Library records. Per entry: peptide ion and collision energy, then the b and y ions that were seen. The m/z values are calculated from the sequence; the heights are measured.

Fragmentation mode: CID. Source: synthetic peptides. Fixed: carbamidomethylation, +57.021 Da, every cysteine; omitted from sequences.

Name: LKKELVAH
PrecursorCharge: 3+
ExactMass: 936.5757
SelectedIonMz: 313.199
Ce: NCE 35
masses: [156.0768, 163.5948, 185.6443, 220.1368, 227.1139, 242.1863, 250.1656, 284.6581, 306.7076, 326.1823, 348.7056, 356.2418, 370.2813, 391.7604, 412.7531, 439.2664, 499.3239, 568.3090]
heights: [3701, 300, 500, 600, 2700, 1100, 900, 500, 5200, 3100, 3100, 900, 700, 1100, 9999, 1500, 1000, 700]
ion: ["y1", "y3^2+", "b3^2+", "y4^2+", "y2", "b2", "b4^2+", "y5^2+", "b5^2+", "y3", "y6^2+", "b6^2+", "b3", "b7^2+", "y7^2+", "y4", "b4", "y5"]

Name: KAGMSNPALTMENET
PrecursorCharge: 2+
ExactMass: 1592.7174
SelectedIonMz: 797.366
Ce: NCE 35
masses: [249.1081, 363.1510, 388.2013, 475.2333, 486.2526, 492.1936, 551.7728, 589.2762, 616.2941, 623.2341, 673.3156, 686.3290, 724.2818, 737.8369, 757.3661, 837.3658, 870.4502, 908.4030, 971.4979, 1005.4557, 1102.5383, 1119.4987, 1206.5306, 1231.5809, 1337.5712, 1345.6239, 1394.5927]
heights: [319, 213, 213, 319, 106, 958, 213, 1383, 425, 1595, 1489, 745, 2978, 9999, 4148, 532, 3723, 213, 1809, 2021, 1277, 532, 319, 1064, 106, 638, 106]
ion: ["y2", "y3", "b4", "b5", "b10^2+", "y4", "b11^2+", "b6", "b12^2+", "y5", "b13^2+", "b7", "y6", "b14^2+", "b8", "y7", "b9", "y8", "b10", "y9", "b11", "y10", "y11", "b12", "y12", "b13", "y13"]

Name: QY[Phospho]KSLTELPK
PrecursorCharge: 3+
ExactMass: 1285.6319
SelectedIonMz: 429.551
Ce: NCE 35
masses: [147.1128, 243.6497, 244.1656, 294.1149, 350.6569, 357.2496, 372.0955, 394.2316, 401.1808, 458.2791, 465.7021, 486.2922, 500.1905, 522.2441, 570.7704, 579.7939, 587.2225, 700.3066]
heights: [500, 100, 2300, 3798, 4799, 2099, 300, 300, 1400, 400, 200, 4199, 700, 600, 1400, 900, 9999, 700]
ion: ["y1", "y4^2+", "y2", "b4^2+", "b5^2+", "y3", "b2", "y7^2+", "b6^2+", "y8^2+", "b7^2+", "y4", "b3", "b8^2+", "b9^2+", "y9^2+", "b4", "b5"]

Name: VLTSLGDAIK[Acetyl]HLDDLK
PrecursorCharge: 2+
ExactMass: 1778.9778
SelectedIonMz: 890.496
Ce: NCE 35
masses: [260.1969, 314.2074, 375.2238, 401.2395, 490.2508, 512.2953, 514.3235, 547.8138, 571.3450, 589.3324, 603.3348, 605.3273, 633.8381, 645.8745, 686.3719, 690.3801, 703.3879, 733.8961, 740.3937, 757.4091, 760.9014, 784.4199, 817.4434, 840.9620, 870.4931, 910.4993, 1023.5833, 1040.5986, 1094.6205, 1177.6576, 1209.6473, 1266.6688, 1290.7416, 1379.7529, 1405.7686, 1466.7849, 1520.7955, 1567.8326, 1633.8795]
heights: [1600, 300, 1400, 500, 1899, 100, 600, 200, 400, 200, 1999, 400, 600, 300, 1200, 1200, 400, 3401, 7699, 1000, 1600, 4399, 1899, 1500, 1000, 6801, 3798, 900, 5600, 1999, 3000, 9999, 2199, 1300, 2199, 1000, 7001, 800, 1500]
ion: ["y2", "b3", "y3", "b4", "y4", "y8^2+", "b5", "y9^2+", "b6", "b11^2+", "y5", "y10^2+", "y11^2+", "b12^2+", "b7", "y12^2+", "b13^2+", "y13^2+", "y6", "b8", "b14^2+", "y14^2+", "b15^2+", "y15^2+", "b9", "y7", "y8", "b10", "y9", "b11", "y10", "y11", "b12", "y12", "b13", "y13", "b14", "y14", "b15"]